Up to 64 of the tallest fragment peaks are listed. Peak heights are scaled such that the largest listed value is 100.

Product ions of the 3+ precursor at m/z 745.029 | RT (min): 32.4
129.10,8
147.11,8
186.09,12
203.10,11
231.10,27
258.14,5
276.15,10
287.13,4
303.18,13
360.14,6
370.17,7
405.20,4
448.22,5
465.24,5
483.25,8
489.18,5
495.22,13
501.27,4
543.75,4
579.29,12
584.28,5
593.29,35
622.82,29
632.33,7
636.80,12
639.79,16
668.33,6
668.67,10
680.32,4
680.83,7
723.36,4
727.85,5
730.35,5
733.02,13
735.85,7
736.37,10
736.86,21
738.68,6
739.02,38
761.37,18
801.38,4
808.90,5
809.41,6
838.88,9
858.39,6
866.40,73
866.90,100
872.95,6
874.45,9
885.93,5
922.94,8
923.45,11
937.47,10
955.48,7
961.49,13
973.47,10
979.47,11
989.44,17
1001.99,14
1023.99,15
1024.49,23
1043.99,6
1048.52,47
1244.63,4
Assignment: TEEEKEKDPVSSLENLEEK [secure]
Calculated mass: 2232.0645 Da
Share of listed intensity explained: 53%
Backbone bonds with an ion: 15 of 18
Measured neutral mass: 2232.065 Da
Order not shown by the fragments: T1-E2, E6-D8
Identified fragments:
129.10,8 = y1-18
147.11,8 = y1
186.09,12 = n/a
203.10,11 = y3^2
231.10,27 = b2
258.14,5 = y2-18
276.15,10 = y2
287.13,4 = n/a
303.18,13 = n/a
360.14,6 = b3
370.17,7 = n/a
405.20,4 = y3
448.22,5 = n/a
465.24,5 = n/a
483.25,8 = n/a
489.18,5 = b4
495.22,13 = b8^2
501.27,4 = internal KEKD
543.75,4 = b9^2
579.29,12 = n/a
584.28,5 = b10-18^2
593.29,35 = b10^2
622.82,29 = y11^2
632.33,7 = y5
636.80,12 = b11^2
639.79,16 = n/a
668.33,6 = y17^3
668.67,10 = y17^3 13C
680.32,4 = b12^2
680.83,7 = n/a
723.36,4 = n/a
727.85,5 = b13-18^2
730.35,5 = n/a
733.02,13 = n/a
735.85,7 = n/a
736.37,10 = n/a
736.86,21 = b13^2
738.68,6 = n/a
739.02,38 = precursor-18^3
761.37,18 = y6
801.38,4 = b14^2
808.90,5 = y14^2
809.41,6 = y14^2 13C
838.88,9 = n/a
858.39,6 = b15^2
866.40,73 = n/a
866.90,100 = n/a
872.95,6 = y15^2
874.45,9 = y7
885.93,5 = n/a
922.94,8 = n/a
923.45,11 = n/a
937.47,10 = y16^2
955.48,7 = n/a
961.49,13 = y8
973.47,10 = n/a
979.47,11 = b17^2
989.44,17 = b8
1001.99,14 = y17^2
1023.99,15 = n/a
1024.49,23 = n/a
1043.99,6 = b18^2
1048.52,47 = y9
1244.63,4 = y11

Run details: Conditions of this sample: run type: standard. Ions fragmented via HCD. Source: synthetic peptides.